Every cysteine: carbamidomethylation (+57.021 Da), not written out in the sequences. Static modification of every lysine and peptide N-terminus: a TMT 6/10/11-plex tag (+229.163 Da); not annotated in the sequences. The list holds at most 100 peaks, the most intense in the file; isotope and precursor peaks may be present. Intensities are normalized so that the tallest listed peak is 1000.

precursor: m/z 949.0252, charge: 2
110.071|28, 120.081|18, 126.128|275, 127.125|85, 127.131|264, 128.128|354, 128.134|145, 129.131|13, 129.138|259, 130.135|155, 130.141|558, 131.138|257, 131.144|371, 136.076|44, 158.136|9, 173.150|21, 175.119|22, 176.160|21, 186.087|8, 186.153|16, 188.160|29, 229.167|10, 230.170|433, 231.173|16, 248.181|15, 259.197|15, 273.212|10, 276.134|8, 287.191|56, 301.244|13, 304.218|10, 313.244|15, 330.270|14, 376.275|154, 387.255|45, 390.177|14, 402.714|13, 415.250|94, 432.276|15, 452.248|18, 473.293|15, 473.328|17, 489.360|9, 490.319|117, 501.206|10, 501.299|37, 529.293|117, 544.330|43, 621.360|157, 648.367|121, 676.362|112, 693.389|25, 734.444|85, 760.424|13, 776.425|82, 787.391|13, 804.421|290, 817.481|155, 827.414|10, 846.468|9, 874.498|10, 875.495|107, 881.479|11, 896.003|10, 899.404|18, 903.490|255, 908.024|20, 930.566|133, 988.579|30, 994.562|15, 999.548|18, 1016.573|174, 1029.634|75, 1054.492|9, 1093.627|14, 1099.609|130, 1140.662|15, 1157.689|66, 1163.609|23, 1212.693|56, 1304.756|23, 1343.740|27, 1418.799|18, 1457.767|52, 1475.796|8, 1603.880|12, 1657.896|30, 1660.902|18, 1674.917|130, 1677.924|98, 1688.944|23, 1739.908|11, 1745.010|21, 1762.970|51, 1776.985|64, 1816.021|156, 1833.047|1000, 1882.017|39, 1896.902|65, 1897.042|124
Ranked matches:
1. GQNFQVLM[Oxidation]IMNK	firm
Elemental formula: C78[13C]8H143N19[15N]2O22S2
Calculated monoisotopic mass: 1896.0367 Da
Share of listed intensity explained: 73%
Bond coverage: 11 of 11
Protein's organism: Homo sapiens
Peak labels:
| m/z | ion |
|---|---|
| 120.08 | imm F |
| 126.13 | reporter ion |
| 127.13 | reporter ion |
| 127.13 | reporter ion |
| 128.13 | reporter ion |
| 128.13 | reporter ion |
| 129.13 | reporter ion |
| 129.14 | reporter ion |
| 130.14 | reporter ion |
| 130.14 | reporter ion |
| 131.14 | reporter ion |
| 131.14 | reporter ion |
| 230.17 | tag ion |
| 231.17 | tag ion iso1 |
| 259.20 | a1 |
| 287.19 | b1 |
| 376.28 | y1 |
| 387.26 | a2 |
| 390.18 | internal-QNF |
| 415.25 | b2 |
| 473.29 | y2-NH3 |
| 490.32 | y2 |
| 501.30 | a3 |
| 529.29 | b3 |
| 621.36 | y3 |
| 648.37 | a4 |
| 676.36 | b4 |
| 734.44 | y4 |
| 776.43 | a5 |
| 787.39 | b5-NH3 |
| 804.42 | b5 |
| 817.48 | y5-CH4SO |
| 875.50 | a6 |
| 881.48 | y5 |
| 903.49 | b6 |
| 930.57 | y6-CH4SO |
| 988.58 | a7 |
| 994.56 | y6 |
| 999.55 | b7-NH3 |
| 1016.57 | b7 |
| 1029.63 | y7-CH4SO |
| 1093.63 | y7 |
| 1099.61 | b8-CH4SO |
| 1157.69 | y8-CH4SO |
| 1163.61 | b8 |
| 1212.69 | b9-CH4SO |
| 1304.76 | y9-CH4SO |
| 1343.74 | b10-CH4SO |
| 1418.80 | y10-CH4SO |
| 1897.04 | prec |

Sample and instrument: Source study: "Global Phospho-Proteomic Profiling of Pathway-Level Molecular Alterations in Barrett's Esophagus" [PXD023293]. This one is from Homo sapiens. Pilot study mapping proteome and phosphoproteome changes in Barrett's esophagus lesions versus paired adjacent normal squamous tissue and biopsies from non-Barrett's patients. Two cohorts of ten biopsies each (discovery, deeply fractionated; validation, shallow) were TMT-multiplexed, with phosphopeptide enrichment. The sample: material: esophageal biopsy; multiplexed: Barrett's esophagus, paired adjacent normal and non-Barrett's control biopsies. Digestion enzyme: trypsin. Data were collected on Q Exactive HF-X. Charge deconvolution was applied to those fragments whose charge was readable.